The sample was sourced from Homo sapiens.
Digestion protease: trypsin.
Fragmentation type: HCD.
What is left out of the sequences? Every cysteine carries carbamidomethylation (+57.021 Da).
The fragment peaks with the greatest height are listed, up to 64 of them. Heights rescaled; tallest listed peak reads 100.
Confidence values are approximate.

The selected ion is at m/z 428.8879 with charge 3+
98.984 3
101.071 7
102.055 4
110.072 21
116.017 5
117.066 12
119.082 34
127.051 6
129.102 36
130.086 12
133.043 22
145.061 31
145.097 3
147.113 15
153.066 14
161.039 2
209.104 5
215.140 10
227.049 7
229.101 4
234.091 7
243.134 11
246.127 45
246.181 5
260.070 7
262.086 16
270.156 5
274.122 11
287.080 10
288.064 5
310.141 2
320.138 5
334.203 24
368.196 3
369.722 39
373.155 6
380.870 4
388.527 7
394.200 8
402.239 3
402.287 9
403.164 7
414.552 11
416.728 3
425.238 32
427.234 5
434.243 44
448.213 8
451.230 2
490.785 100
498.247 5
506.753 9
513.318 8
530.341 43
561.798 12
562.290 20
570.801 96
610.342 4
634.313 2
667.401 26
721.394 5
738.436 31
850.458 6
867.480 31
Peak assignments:
ion	m/z
y1 +K	147.113
y2 +V	246.181
y4 +QR	530.341
y5 +H	667.401
y5++	334.203
y6 +A	738.436
y6++	369.722
y7 +E	867.480
y7++	434.243
y8++ +I	490.785
y9++ +C	570.801
y9+++	380.870
b1 +[Carbamyl]-T	145.061
y1-H2O	129.102
y1-NH3	130.086
y4-NH3	513.318
y7-NH3	850.458
y7-H2O++	425.238
y9-H2O++	561.798
y9-NH3++	562.290
b2-H2O	287.080
a1	117.066
internal-AH	209.104
internal-IE-CO	215.140
internal-IE	243.134
internal-CI-CO	246.127
internal-CI	274.122
internal-CIE	403.164
internal-IEAH	451.230
immonium Q	101.071
immonium E	102.055
immonium H	110.072
immonium C(cam)	133.043
Shortlist:
- [Carbamyl]-TCIEAHQRVK, almost certain, 99%
Error: +1.1 ppm | Matched intensity: 79% | Cleavages seen: 8 of 9 | Source protein: E3 ubiquitin-protein ligase TRIM33 (TRIM33, Q9UPN9) | Precursor neutral mass: 1283.642 Da